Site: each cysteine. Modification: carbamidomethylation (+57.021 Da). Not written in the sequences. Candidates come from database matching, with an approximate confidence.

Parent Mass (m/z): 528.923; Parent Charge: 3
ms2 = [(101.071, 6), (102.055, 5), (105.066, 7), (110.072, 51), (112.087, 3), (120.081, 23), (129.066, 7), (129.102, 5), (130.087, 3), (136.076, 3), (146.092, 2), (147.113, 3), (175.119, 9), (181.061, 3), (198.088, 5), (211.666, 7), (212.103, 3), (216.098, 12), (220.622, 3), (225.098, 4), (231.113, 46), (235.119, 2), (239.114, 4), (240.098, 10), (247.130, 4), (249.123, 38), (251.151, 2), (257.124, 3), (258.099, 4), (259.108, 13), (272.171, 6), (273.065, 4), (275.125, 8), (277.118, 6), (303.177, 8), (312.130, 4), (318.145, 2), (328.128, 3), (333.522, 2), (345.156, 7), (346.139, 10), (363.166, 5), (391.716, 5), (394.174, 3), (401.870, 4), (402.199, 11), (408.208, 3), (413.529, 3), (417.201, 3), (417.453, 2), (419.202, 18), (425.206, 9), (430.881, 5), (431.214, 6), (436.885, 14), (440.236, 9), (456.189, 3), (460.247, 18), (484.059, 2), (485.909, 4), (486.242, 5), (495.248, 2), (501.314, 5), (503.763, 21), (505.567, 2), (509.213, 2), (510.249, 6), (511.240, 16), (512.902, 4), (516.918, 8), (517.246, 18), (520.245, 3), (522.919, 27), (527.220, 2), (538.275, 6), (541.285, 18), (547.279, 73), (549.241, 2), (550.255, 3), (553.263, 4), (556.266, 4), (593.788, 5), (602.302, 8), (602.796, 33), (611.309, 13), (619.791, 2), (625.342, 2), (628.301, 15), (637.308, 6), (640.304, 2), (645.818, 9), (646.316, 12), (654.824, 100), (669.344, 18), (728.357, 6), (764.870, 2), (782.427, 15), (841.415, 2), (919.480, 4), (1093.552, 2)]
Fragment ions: 175.12 = y1 | 303.18 = y2 | 440.24 = y3 | 220.62 = y3++ | 541.29 = y4 | 669.34 = y5 | 782.43 = y6 | 391.72 = y6++ | 919.48 = y7 | 460.25 = y7++ | 503.76 = y8++ | 1093.55 = y9 | 547.28 = y9++ | 611.31 = y10++ | 654.82 = y11++ | 436.89 = y11+++ | 728.36 = y12++ | 485.91 = y12+++ | 277.12 = b2 | 495.25 = y8-NH3++ | 538.28 = y9-H2O++ | 602.30 = y10-H2O++ | 602.80 = y10-NH3++ | 645.82 = y11-H2O++ | 646.32 = y11-NH3++ | 259.11 = b2-H2O | 346.14 = b3-H2O | 102.06 = a1 | 249.12 = a2 | 522.92 = parent-H2O+++ | 198.09 = int SQ-H2O | 216.10 = int SQ | 225.10 = int SH | 239.11 = int TH | 251.15 = int HL | 312.13 = int SSH | 345.16 = int FSQ-H2O | 363.17 = int FSQ | 101.07 = imm. Q | 110.07 = imm. H | 112.09 = imm. R-NH3 | 120.08 = imm. F | 486.24 = y12+++ 13C
Peptide candidates:
- EFSQSSHLQTHQR (near certain, 99%)
Mods: none | Matched intensity: 66% | Neutral mass: 1583.747 Da

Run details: The sample was taken from Homo sapiens. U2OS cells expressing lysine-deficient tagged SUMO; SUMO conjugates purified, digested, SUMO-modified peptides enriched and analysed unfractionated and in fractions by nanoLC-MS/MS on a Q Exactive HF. Sample details: strain: U2OS; material: cells; method: Q Exactive HF. The peptides result from digestion with trypsin. How were the ions fragmented? By HCD.